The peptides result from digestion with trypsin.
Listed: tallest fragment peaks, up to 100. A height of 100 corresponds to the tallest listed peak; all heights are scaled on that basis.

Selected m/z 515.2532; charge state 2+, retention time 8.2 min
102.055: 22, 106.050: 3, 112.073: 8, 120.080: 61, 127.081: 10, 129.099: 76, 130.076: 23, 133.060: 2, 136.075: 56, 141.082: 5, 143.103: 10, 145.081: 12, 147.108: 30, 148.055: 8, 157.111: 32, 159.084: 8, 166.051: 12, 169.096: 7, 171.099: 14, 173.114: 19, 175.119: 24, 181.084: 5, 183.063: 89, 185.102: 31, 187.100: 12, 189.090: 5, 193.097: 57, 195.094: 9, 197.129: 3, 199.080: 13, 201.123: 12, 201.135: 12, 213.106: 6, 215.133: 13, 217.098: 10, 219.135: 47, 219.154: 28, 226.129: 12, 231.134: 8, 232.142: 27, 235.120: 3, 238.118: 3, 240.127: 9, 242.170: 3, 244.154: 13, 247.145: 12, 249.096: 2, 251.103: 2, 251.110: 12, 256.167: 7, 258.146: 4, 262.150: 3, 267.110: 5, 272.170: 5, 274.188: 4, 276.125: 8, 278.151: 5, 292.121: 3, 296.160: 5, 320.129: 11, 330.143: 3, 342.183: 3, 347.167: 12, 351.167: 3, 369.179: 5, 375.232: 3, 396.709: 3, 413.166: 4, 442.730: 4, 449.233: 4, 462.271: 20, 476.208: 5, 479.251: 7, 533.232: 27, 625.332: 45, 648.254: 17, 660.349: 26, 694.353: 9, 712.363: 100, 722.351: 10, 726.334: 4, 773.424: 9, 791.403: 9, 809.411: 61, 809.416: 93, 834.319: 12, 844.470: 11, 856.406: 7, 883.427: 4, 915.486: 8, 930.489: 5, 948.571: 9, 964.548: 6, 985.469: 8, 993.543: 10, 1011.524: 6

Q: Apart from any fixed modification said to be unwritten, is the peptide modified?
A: None to report.

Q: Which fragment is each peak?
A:
| m/z | ion |
|---|---|
| 136.08 | Y immonium |
| 175.12 | y(1) |
| 193.10 | a(2) |
| 274.19 | y(2) |
| 375.23 | y(3) |
| 462.27 | y(4) |
| 625.33 | y(5) |
| 694.35 | y(6)-H2O |
| 712.36 | y(6) |
| 791.40 | y(7)-H2O |
| 809.42 | y(7) |

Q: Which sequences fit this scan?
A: {"GYPSYSTVR": "confident"}

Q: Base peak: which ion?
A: The signal at m/z 712.363 corresponds to y(6), namely the last 6 residues (SYSTVR), charge 1+.

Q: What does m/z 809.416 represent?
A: The peak at m/z 809.416 is the ion y(7), which here means the last 7 residues (PSYSTVR), charge 1+.

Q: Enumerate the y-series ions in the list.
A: y1, y2, y3, y4, y5, y6 and y7.

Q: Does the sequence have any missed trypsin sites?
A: No.